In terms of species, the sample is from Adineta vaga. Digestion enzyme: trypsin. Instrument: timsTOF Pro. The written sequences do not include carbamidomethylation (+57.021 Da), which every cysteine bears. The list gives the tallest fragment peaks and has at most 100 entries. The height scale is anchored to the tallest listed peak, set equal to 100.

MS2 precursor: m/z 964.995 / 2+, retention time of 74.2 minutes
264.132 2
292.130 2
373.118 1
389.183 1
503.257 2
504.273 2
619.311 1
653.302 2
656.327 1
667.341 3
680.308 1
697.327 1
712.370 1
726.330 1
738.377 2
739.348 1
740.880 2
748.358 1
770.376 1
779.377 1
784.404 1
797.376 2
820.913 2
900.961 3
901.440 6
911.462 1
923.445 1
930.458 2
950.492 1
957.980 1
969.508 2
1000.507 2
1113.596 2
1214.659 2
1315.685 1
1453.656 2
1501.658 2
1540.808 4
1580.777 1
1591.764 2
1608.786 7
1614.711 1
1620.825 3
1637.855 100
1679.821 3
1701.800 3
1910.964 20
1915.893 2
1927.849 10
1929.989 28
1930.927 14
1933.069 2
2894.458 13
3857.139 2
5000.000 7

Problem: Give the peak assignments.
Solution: [(504.27, "y4"), (667.34, "y5 +Y"), (738.38, "y6 +A"), (901.44, "y7 +Y"), (1000.51, "y8 +V"), (1113.60, "y9 +L"), (1315.69, "y11 +TT"), (1540.81, "y13 +PQ"), (1637.86, "y14 +P"), (900.96, "y15(2+) +Y"), (292.13, "b2 +QY"), (389.18, "b3 +P"), (1620.83, "y14-NH3"), (697.33, "b6-H2O"), (911.46, "b8-H2O"), (264.13, "a2")]

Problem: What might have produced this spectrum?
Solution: QYPPQTTLVYAYLESR, probability 99%

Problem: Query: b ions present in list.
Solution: b2 and b3.